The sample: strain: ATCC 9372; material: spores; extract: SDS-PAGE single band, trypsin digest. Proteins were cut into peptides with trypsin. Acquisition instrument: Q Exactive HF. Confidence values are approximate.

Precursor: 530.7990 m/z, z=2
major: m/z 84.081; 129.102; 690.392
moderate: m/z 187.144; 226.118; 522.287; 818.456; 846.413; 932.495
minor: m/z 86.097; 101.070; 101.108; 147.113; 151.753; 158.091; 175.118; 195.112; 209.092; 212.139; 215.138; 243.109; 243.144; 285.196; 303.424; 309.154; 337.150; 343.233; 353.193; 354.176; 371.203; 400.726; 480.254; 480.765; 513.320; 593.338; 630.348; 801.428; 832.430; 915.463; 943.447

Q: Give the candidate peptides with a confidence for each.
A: KNQPISAFR
ID confidence: 99%
Other possibilities: none close

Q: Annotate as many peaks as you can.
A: y_6+ 690.392, immonium K-NH3 84.081, y_8+ 932.495, y_7+ 818.456, p-NH3++ 522.287, b_2-NH3+ 226.118, immonium L/I 86.097, y_4+ 480.254, y_1+ 175.118, b_3-NH3+ 354.176, y_7-NH3+ 801.428, b_3+ 371.203, a_1+ 101.108, b_3-H2O+ 353.193, y_7-H2O++ 400.726, b_2+ 243.144, int. NQ 243.109, y_8-NH3+ 915.463, immonium Q 101.070, y_5+ 593.338, y_1-NH3+ 158.091